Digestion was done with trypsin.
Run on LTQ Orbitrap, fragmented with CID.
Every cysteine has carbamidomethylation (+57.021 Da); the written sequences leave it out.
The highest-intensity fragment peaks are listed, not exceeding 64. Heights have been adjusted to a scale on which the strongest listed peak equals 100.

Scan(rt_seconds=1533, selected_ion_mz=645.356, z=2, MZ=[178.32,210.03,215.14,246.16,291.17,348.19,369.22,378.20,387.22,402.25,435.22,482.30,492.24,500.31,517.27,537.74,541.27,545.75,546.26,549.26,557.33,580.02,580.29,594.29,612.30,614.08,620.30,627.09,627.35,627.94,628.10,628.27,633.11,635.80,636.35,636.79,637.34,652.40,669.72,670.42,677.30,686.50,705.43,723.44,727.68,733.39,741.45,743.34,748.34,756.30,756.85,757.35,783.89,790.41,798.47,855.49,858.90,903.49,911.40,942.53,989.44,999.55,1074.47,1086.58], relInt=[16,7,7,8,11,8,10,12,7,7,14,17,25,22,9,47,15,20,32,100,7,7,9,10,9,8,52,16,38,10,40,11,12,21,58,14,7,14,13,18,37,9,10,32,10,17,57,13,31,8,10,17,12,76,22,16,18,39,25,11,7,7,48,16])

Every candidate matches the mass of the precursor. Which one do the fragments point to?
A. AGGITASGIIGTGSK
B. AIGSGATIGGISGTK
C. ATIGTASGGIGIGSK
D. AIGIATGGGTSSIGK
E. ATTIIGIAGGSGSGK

Candidate E: ATTIIGIAGGSGSGK.

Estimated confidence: 0.99
Assignments:
int. TI 215.14
y3 291.17
y4 348.19
b4-18 369.22
b4 387.22
y5 435.22
b5-18 482.30
y6 492.24
b5 500.31
y7 549.26
b6 557.33
y8 620.30
p-18^2 636.35
b7-18 652.40
b7 670.42
b8-18 723.44
y9 733.39
b8 741.45
y10 790.41
b9 798.47
b10 855.49
y11 903.49
b11 942.53
b12 999.55
b13 1086.58